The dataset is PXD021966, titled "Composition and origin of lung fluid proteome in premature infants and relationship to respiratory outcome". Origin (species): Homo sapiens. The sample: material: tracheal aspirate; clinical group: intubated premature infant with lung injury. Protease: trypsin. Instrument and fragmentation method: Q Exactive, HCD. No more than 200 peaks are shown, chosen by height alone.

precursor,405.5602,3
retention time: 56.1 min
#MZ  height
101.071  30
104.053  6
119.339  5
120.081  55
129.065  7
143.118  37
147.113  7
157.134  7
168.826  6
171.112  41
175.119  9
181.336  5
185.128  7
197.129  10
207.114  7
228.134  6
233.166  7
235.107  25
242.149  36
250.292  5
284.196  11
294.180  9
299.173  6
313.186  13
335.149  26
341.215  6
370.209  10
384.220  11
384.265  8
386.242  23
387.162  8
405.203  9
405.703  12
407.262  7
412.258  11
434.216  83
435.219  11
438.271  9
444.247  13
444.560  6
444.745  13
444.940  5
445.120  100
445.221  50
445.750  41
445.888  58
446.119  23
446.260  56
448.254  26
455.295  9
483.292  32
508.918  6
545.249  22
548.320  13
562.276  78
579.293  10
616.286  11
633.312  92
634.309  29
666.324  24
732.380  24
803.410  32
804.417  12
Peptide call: GALAVAVAQVC[+57.0215]R
Confidence: firm
Molecular formula: C51H91N17O15S; Calculated mass: 1213.6601 Da; Mass error: -1.1 ppm; Matched intensity: 41%; Bond coverage: 10 of 11; Protein: Pulmonary surfactant-associated protein B (SFTPB, P07988); Taxon: Homo sapiens; Residues whose order the peaks leave open: G1-A2
Assignments:
mz,ion
633.312,y5
434.216,y3
562.276,y4
242.149,b3
483.292,b6
803.410,y7
101.071,a2
335.149,y2
732.380,y6
545.249,y4-NH3
313.186,b4
804.417,y7 iso1
616.286,y5-NH3
412.258,b5
284.196,int. LAV
435.219,y3 iso1
370.209,int. AVAQ
175.119,y1
455.295,a6
129.065,b2
341.215,int. AVAV
299.173,int. VAQ